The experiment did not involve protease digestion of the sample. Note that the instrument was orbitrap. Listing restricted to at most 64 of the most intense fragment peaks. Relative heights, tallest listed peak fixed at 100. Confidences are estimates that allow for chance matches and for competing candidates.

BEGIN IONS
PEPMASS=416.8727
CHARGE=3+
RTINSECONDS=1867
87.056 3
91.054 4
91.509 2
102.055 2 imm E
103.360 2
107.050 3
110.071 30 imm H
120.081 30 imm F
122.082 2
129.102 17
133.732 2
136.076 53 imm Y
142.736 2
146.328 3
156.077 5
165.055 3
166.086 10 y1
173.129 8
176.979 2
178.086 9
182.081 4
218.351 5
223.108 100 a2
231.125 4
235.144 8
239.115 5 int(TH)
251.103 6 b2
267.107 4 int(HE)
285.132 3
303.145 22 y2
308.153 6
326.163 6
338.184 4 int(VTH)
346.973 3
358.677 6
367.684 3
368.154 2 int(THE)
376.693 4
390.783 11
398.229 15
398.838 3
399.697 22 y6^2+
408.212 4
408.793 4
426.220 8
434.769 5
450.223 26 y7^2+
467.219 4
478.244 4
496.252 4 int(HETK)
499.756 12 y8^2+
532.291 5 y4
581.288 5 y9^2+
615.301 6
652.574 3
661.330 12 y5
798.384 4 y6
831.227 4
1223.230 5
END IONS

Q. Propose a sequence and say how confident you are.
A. SYVTHETKHF 99%

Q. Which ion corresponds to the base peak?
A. The ion at m/z 223.108 is a2, corresponding to the first 2 residues (SY), charge 1+, minus CO.

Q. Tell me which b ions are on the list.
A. b2.

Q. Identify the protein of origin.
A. Dynein light chain 1, cytoplasmic (DYNLL1, P63167), residues 64 to 73; number of other genes with the same peptide: 1.